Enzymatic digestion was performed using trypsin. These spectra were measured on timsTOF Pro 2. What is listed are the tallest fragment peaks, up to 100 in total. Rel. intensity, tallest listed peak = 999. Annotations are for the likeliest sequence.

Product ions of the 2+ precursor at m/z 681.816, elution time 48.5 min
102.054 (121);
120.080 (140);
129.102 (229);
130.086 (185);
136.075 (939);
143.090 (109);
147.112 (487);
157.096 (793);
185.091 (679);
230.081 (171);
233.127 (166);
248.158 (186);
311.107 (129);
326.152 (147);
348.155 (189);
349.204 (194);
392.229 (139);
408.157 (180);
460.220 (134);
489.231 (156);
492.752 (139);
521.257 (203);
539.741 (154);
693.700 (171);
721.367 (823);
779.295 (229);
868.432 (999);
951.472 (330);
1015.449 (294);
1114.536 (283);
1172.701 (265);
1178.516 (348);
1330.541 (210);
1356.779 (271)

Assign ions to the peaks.
147.112 [y1], 248.158 [y2], 349.204 [y3], 521.257 [y5], 721.367 [y7], 868.432 [y8], 1015.449 [y9], 1178.516 [y10], 185.091 [b2], 348.155 [b3], 129.102 [y1-H2O], 130.086 [y1-NH3], 951.472 [y9-CH4SO], 1114.536 [y10-CH4SO], 157.096 [a2], 311.107 [int YM[Oxidation]], 408.157 [int PYM[Oxidation]], 120.080 [F immonium], 136.075 [Y immonium]

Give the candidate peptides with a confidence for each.
1. SPYM[Oxidation]FSIGDTTK [0.99]

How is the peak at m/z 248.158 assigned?
m/z 248.158 represents y2, namely the last 2 residues (TK), charge 1+.

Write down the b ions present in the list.
b2 and b3.

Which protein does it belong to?
E1 ubiquitin-activating enzyme (GSPATT00021971001, A0E0I6), residues 230 to 241.